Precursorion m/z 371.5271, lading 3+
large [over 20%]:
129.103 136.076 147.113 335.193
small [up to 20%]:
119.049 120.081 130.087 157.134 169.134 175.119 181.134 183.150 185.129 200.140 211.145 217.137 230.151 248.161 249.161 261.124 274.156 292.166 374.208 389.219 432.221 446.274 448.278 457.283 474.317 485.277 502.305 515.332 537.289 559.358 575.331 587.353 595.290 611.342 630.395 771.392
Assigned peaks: y_1 175.119 | y_4 537.289 | y_6 771.392 | a_2 217.137 | F immonium 120.081
Candidate sequences:
#1 LMPSFPQHR 0.90
Modified residues: none | Molecular formula: C50H77N15O12S | Matched intensity: 11% | Bond coverage: 3 of 8 | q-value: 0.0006 | Taxon: Bombyx mori | Measured neutral mass: 1111.559 Da
Probable co-eluting peptide: KYPLYLSTK, charge 3, m/z 371.55; its peaks: y_1 147.113 | y_2 248.161 | b_2 292.166 | y_3 335.193 | b_3 389.219 | y_4 448.278 | b_4 502.305 | y_5 611.342

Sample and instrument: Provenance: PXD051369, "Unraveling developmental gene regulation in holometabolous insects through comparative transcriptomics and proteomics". Biological source: Bombyx mori. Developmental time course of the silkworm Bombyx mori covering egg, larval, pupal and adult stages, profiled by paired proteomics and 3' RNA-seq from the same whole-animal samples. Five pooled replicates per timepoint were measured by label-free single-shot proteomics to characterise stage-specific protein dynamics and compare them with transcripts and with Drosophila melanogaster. Conditions of this sample: material: whole animal; time: pupa, day 3 post-pupation; stage: pupa. Enzyme used for proteolysis: trypsin. The instrument was Orbitrap Exploris 480, and the fragmentation method was HCD.